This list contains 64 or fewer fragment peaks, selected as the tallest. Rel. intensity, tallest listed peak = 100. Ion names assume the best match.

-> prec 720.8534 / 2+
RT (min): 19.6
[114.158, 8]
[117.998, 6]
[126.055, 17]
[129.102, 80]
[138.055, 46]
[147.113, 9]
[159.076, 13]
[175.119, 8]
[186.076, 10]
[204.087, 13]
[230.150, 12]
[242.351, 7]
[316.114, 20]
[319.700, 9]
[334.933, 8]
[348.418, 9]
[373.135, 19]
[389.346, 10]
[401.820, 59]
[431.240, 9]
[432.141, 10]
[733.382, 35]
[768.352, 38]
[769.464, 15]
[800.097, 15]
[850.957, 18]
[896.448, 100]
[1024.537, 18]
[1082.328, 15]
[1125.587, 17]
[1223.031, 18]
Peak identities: [(147.113, "y1 +K"), (733.382, "y6"), (896.448, "y7 +Y"), (1024.537, "y8 +K"), (1125.587, "y9 +T"), (316.114, "b3 +DAE"), (129.102, "y1-H2O"), (159.076, "a2")]
Top hit: DAETKYEEATRK
Estimated confidence: probable, 90%
Chemical formula: C60H97N17O24 | Explained intensity: 43% | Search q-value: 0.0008 | Precursor neutral mass: 1439.692 Da | Stretches of unproven order: D1-E3, E7-R11

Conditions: organism=Schistosoma mansoni. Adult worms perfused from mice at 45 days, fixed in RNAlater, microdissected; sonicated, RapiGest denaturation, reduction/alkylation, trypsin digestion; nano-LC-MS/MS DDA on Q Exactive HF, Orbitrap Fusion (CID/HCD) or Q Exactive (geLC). Cleavage enzyme: trypsin.